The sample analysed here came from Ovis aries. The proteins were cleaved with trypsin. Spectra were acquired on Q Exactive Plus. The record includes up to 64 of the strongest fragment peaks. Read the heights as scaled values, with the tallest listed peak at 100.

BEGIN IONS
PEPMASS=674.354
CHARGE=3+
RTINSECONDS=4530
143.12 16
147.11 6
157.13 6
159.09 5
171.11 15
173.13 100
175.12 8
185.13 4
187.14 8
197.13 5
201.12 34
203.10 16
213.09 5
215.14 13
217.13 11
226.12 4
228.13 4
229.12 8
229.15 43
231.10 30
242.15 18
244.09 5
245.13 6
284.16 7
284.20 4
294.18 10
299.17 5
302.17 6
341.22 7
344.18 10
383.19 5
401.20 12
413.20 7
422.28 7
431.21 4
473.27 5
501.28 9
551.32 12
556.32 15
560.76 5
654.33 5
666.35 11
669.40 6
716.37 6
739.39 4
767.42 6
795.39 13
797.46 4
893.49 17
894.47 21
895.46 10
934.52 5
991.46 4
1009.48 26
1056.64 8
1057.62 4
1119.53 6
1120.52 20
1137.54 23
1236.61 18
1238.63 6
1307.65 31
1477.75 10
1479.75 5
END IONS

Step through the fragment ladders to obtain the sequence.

For precursor m/z 674.354 and charge 3+: neutral mass 2020.040 Da.

From the C-terminus, the y series, with water plus one proton (19.018) as its origin:
y1 147.11: +128.09 = K
y2 294.18: +147.07 = F
y3 422.28: +128.10 = K
y4 551.32: +129.04 = E
y5 666.35: +115.03 = D
y6 795.39: +129.04 = E
y7 894.47: +99.08 = V
y8 1009.48: +115.01 = D
y9 1137.54: +128.06 = Q
y10 1236.61: +99.07 = V
y11 1307.65: +71.04 = A
y13 1477.75: +170.10 = possibly A + V, or G + L/I
Delta mass, final y ion to intact peptide (MH+): 543.30 = a stretch of undetermined residues

b-ion ladder, read starting at the N-terminus, from a single proton (1.007):
b2 201.12: +200.11 = possibly L/I + S, or T + V
b3 302.17: +101.05 = T
b4 431.21: +129.04 = E

From b 431.21, y 1477.75 and the neutral mass: 113.09 = L/I

Sequence with mass gaps: <gap 200.11>TEL<gap 170.10>AVQDVEDEKFK. I and L are not distinguished.

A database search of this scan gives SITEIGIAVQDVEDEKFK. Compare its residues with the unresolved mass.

SI weighs 200.116, for the gap of 200.11.
GI weighs 170.106, for the gap of 170.10.
Calculated mass 2020.036 Da; observed 2020.040 Da.

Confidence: high, 99%
Marked peaks:
mz,ion
147.11,y1 +K
294.18,y2 +F
422.28,y3 +K
551.32,y4 +E
666.35,y5 +D
795.39,y6 +E
894.47,y7 +V
1009.48,y8 +D
1137.54,y9 +Q
1236.61,y10 +V
1307.65,y11 +A
654.33,y11++
1477.75,y13 +GI
739.39,y13++
201.12,b2 +SI
302.17,b3 +T
431.21,b4 +E
991.46,y8-H2O
1119.53,y9-H2O
1120.52,y9-NH3
560.76,y9-NH3++
284.16,b3-H2O
413.20,b4-H2O
767.42,b8-H2O
173.13,a2
143.12,int. IG-CO
157.13,int. IA-CO
171.11,int. IG
185.13,int. IA
187.14,int. IT-CO
197.13,int. IT-H2O
203.10,int. TE-CO
213.09,int. TE-H2O
215.14,int. IT
228.13,int. VQ
229.12,int. VE
231.10,int. TE
242.15,int. GIA
244.09,int. QD
284.20,int. IGI
299.17,int. AVQ
341.22,int. GIAV
344.18,int. ITE
401.20,int. TEIG